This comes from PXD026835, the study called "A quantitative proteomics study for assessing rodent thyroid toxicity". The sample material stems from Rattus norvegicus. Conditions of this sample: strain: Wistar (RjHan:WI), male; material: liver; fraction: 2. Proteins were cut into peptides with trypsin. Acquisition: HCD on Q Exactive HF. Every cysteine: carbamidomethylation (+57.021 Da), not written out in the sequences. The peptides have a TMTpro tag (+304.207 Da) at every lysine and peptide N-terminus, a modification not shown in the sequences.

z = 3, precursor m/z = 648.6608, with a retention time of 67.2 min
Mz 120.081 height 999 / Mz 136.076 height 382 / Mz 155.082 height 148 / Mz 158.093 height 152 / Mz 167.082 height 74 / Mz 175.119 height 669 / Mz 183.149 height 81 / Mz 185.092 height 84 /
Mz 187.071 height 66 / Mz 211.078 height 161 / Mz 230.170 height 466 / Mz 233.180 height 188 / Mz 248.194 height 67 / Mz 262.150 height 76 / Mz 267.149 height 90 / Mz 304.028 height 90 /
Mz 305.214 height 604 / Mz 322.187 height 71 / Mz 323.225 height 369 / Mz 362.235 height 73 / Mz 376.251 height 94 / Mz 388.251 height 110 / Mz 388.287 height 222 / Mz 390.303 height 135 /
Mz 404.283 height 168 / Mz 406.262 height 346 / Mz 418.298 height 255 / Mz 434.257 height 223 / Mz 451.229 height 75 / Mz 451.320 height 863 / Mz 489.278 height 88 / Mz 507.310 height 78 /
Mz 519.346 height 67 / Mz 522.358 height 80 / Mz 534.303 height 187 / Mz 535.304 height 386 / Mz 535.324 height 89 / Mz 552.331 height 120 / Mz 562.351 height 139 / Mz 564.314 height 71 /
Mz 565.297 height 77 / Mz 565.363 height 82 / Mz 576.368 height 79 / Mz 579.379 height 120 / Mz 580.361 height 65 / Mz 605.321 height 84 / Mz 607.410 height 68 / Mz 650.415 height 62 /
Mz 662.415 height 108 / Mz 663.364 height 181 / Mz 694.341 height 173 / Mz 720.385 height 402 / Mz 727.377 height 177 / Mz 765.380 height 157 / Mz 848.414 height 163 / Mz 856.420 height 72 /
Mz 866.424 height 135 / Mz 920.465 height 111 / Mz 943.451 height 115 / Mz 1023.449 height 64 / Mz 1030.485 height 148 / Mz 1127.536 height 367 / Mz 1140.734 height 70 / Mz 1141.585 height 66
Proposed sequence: TEQGPPSSEYIFER
P(correct): 0.99
Calculated monoisotopic mass: 1942.9597 Da
Mass error: +0.4 ppm
Share of listed intensity explained: 44%
Backbone bonds with an ion: 12 of 13
From protein: Ornithine aminotransferase, mitochondrial (Oat, P04182)
Species: Rattus norvegicus
Residues whose order the peaks leave open: F12-E13
Assignments: 120.08 = immonium F, 136.08 = immonium Y, 158.09 = y1-NH3, 175.12 = y1, 305.21 = tag ion, 406.26 = b1, 451.23 = y3, 507.31 = a2, 535.30 = b2, 564.31 = y4, 663.36 = b3, 720.39 = b4, 727.38 = y5, 856.42 = y6, 943.45 = y7, 1030.49 = y8, 1127.54 = y9